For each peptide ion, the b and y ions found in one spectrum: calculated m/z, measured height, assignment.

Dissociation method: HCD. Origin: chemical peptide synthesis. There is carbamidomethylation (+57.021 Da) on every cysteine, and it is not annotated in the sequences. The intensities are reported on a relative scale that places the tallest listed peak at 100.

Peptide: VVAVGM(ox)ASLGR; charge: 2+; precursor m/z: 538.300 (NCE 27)
    175.119 | 1% [y1]
    199.144 | 58% [b2]
    232.140 | 5% [y2]
    270.181 | 52% [b3]
    345.224 | 3% [y3]
    354.179 | 12% [y7²⁺]
    369.250 | 7% [b4]
    403.713 | 11% [y8²⁺]
    426.271 | 1% [b5]
    432.257 | 8% [y4]
    439.232 | 34% [y9²⁺]
    488.766 | 14% [y10²⁺]
    503.294 | 9% [y5]
    573.307 | 2% [b6]
    644.344 | 4% [b7]
    650.329 | 11% [y6]
    707.350 | 89% [y7]
    806.419 | 42% [y8]
    844.460 | 5% [b9]
    877.456 | 100% [y9]
    976.524 | 4% [y10]

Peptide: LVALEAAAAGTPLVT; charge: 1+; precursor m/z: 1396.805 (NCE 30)
    213.160 | 13% [b2]
    219.134 | 6% [y2]
    284.197 | 39% [b3]
    397.281 | 14% [b4]
    429.271 | 58% [y4]
    526.324 | 24% [b5]
    530.318 | 8% [y5]
    597.361 | 60% [b6]
    658.377 | 3% [y7]
    668.398 | 100% [b7]
    729.414 | 5% [y8]
    739.435 | 94% [b8]
    810.472 | 51% [b9]
    867.493 | 21% [b10]
    968.541 | 11% [b11]

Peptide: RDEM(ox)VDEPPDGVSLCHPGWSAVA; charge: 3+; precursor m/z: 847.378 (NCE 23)
    189.123 | 26% [y2]
    260.160 | 2% [y3]
    272.135 | 2% [b2]
    347.193 | 3% [y4]
    381.658 | 4% [b6²⁺]
    446.179 | 7% [b7²⁺]
    494.706 | 9% [b8²⁺]
    548.213 | 3% [b4]
    592.779 | 3% [y11²⁺]
    600.745 | 3% [b10²⁺]
    629.256 | 14% [b11²⁺]
    647.282 | 14% [b5]
    678.790 | 12% [b12²⁺]
    687.346 | 9% [y7]
    762.309 | 21% [b6]
    776.864 | 4% [y15²⁺]
    778.849 | 3% [b14²⁺]
    824.405 | 6% [y8]
    825.391 | 29% [y16²⁺]
    858.864 | 3% [b15²⁺]
    891.351 | 100% [b7]
    927.393 | 5% [b16²⁺]
    984.436 | 13% [y9]
    988.404 | 5% [b8]
    1097.470 | 15% [b19²⁺]
    1140.986 | 11% [b20²⁺]
    1176.505 | 76% [b21²⁺]
    1184.552 | 20% [y11]
    1200.484 | 8% [b10]
    1257.505 | 10% [b11]
    1340.642 | 7% [y13]
    1356.574 | 7% [b12]
    1443.606 | 3% [b13]
    1455.669 | 3% [y14]
    1552.721 | 4% [y15]

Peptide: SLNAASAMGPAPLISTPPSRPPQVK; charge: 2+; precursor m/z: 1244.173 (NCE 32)
    201.123 | 3% [b2]
    315.166 | 14% [b3]
    386.203 | 16% [b4]
    457.241 | 9% [b5]
    544.273 | 6% [b6]
    568.345 | 24% [y5]
    615.310 | 9% [b7]
    724.446 | 5% [y6]
    746.350 | 11% [b8]
    758.946 | 10% [y14²⁺]
    803.372 | 7% [b9]
    842.991 | 4% [y16²⁺]
    871.502 | 12% [y17²⁺]
    900.424 | 5% [b10]
    908.531 | 10% [y8]
    937.022 | 4% [y18²⁺]
    971.461 | 7% [b11]
    972.540 | 8% [y19²⁺]
    1005.584 | 100% [y9]
    1016.056 | 5% [y20²⁺]
    1051.575 | 6% [y21²⁺]
    1106.632 | 21% [y10]
    1144.115 | 3% [y23²⁺]
    1193.664 | 50% [y11]
    1306.748 | 13% [y12]
    1516.885 | 55% [y14]
    1587.922 | 4% [y15]
    1684.974 | 38% [y16]
    1741.996 | 39% [y17]
    1873.036 | 13% [y18]

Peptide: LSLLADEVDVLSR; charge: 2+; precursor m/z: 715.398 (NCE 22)
    175.119 | 3% [y1]
    201.123 | 9% [b2]
    262.151 | 15% [y2]
    314.207 | 29% [b3]
    375.235 | 16% [y3]
    427.292 | 25% [b4]
    474.303 | 7% [y4]
    498.329 | 17% [b5]
    502.256 | 1% [y9²⁺]
    558.798 | 8% [y10²⁺]
    589.330 | 23% [y5]
    613.356 | 7% [b6]
    615.340 | 31% [y11²⁺]
    658.856 | 4% [y12²⁺]
    688.399 | 22% [y6]
    742.398 | 7% [b7]
    817.441 | 17% [y7]
    841.467 | 6% [b8]
    932.468 | 66% [y8]
    956.494 | 4% [b9]
    1003.505 | 100% [y9]
    1055.562 | 5% [b10]
    1116.589 | 35% [y10]
    1168.646 | 4% [b11]
    1229.674 | 6% [y11]
    1255.678 | 1% [b12]
    1316.706 | 3% [y12]

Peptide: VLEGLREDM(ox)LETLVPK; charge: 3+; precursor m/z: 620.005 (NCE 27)
    147.113 | 2% [y1]
    213.160 | 34% [b2]
    244.166 | 41% [y2]
    342.202 | 3% [b3]
    343.234 | 3% [y3]
    399.224 | 1% [b4]
    399.229 | 1% [b7²⁺]
    456.318 | 1% [y4]
    456.743 | 1% [b8²⁺]
    512.308 | 1% [b5]
    530.261 | 2% [b9²⁺]
    557.366 | 5% [y5]
    651.324 | 1% [b11²⁺]
    668.409 | 1% [b6]
    673.853 | 3% [y11²⁺]
    686.408 | 4% [y6]
    701.848 | 2% [b12²⁺]
    730.395 | 3% [y12²⁺]
    758.390 | 1% [b13²⁺]
    758.906 | 30% [y13²⁺]
    797.452 | 1% [b7]
    799.492 | 2% [y7]
    807.924 | 1% [b14²⁺]
    823.427 | 100% [y14²⁺]
    879.969 | 24% [y15²⁺]
    912.479 | 1% [b8]
    946.528 | 1% [y8]
    1059.514 | 1% [b9]
    1402.688 | 9% [b12]
    1515.772 | 2% [b13]
    1516.804 | 2% [y13]

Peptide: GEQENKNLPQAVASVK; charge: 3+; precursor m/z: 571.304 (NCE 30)
    147.113 | 9% [y1]
    187.071 | 16% [b2]
    246.181 | 1% [y2]
    315.130 | 6% [b3]
    333.213 | 5% [y3]
    400.237 | 97% [y8²⁺]
    400.680 | 5% [b7²⁺]
    404.250 | 12% [y4]
    444.173 | 4% [b4]
    457.222 | 6% [b8²⁺]
    503.319 | 11% [y5]
    505.749 | 2% [b9²⁺]
    558.215 | 4% [b5]
    574.356 | 36% [y6]
    577.848 | 6% [y11²⁺]
    634.870 | 10% [y12²⁺]
    686.310 | 10% [b6]
    699.391 | 12% [y13²⁺]
    702.414 | 26% [y7]
    763.420 | 14% [y14²⁺]
    799.467 | 100% [y8]
    800.353 | 32% [b7]
    912.551 | 6% [y9]
    913.437 | 32% [b8]
    1026.594 | 6% [y10]